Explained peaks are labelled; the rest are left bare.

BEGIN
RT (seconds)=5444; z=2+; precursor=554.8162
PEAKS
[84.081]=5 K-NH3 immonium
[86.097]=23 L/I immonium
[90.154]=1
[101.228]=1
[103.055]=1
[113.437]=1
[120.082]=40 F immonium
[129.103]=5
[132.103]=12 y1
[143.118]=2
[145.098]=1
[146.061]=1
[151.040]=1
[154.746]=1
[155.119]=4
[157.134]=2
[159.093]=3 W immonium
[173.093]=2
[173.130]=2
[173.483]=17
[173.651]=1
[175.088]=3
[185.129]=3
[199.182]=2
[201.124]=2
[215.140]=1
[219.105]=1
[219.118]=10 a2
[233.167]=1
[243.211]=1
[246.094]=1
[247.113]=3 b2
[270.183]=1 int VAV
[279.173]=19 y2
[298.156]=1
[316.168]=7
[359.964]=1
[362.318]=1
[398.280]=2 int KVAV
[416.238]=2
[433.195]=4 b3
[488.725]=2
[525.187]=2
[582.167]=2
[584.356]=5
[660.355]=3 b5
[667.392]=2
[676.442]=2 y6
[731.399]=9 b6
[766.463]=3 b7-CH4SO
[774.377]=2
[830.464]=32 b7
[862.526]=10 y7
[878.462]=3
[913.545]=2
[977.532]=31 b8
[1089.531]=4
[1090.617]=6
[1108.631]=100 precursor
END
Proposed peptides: {"M[Oxidation]VWKVAVFL": "almost certain"}
PTMs: oxidation on M1; Chemical formula: C55H85N11O11S; Calculated mass: 1107.6151 Da; Precursor mass error: +2.5 ppm; Cleavages seen: 6 of 8; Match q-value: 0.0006; Protein: Legumain (LGMN, Q99538); Residues: 1-9; Measured neutral mass: 1107.618 Da

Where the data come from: The sample is from Homo sapiens. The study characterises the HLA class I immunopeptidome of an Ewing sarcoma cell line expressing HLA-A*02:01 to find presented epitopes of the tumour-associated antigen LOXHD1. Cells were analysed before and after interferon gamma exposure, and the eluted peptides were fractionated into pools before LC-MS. Experimental condition: run type: fraction series; strain: SK-N-MC expressing HLA-A*02:01; material: cells; health: Ewing sarcoma; treatment: untreated; extract: HLA class I peptides (bb7.2 immunoprecipitation); fraction: 10. The experiment did not involve protease digestion of the sample. Instrument | Orbitrap Fusion.